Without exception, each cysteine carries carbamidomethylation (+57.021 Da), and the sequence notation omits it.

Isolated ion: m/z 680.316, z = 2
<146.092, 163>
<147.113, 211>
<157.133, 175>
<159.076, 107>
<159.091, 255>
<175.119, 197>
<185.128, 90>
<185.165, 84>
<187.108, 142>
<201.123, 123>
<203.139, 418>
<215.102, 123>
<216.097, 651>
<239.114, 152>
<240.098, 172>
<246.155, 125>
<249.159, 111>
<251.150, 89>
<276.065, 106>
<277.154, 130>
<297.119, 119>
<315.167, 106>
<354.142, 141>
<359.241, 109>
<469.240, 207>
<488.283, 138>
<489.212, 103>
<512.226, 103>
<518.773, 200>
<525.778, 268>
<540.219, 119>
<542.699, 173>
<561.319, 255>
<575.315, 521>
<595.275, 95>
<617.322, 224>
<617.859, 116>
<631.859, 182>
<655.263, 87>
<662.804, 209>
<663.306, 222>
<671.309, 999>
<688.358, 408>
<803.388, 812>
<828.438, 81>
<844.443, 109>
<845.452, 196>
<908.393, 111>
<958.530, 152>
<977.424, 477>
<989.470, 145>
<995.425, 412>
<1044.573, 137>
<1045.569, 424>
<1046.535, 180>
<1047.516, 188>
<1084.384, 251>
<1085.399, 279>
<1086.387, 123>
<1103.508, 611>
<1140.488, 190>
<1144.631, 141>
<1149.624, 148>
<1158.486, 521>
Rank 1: QQGGWDAEELAR
ID confidence: near certain
Alternatives: none
Modifications: none
Calculated monoisotopic mass: 1358.6215 Da
Matched intensity: 33%
Cleavages seen: 9 of 11
Protein match: Neuroblastoma-amplified sequence isoform X1 (Nbas, A0A9J7G9A5)
Residues: 2310-2321
Taxon: Cricetulus griseus
Stretches of unproven order: none
Fragment assignments: 159.09 (immonium W), 175.12 (y1), 239.11 (b2-H2O), 240.10 (b2-NH3), 246.16 (y2), 297.12 (b3-NH3), 354.14 (b4-NH3), 359.24 (y3), 488.28 (y4), 540.22 (b5-NH3), 617.32 (y5), 671.31 (precursor-H2O++), 688.36 (y6), 803.39 (y7), 989.47 (y8), 1103.51 (y10)

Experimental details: The sample is from Cricetulus griseus. Sample details: strain: CHO-K1 (monoclonal antibody producing); material: cells; medium: SFM-II; treatment: 37 °C (no shift). The proteins underwent trypsin digestion. Which instrument and fragmentation? Orbitrap Eclipse and HCD.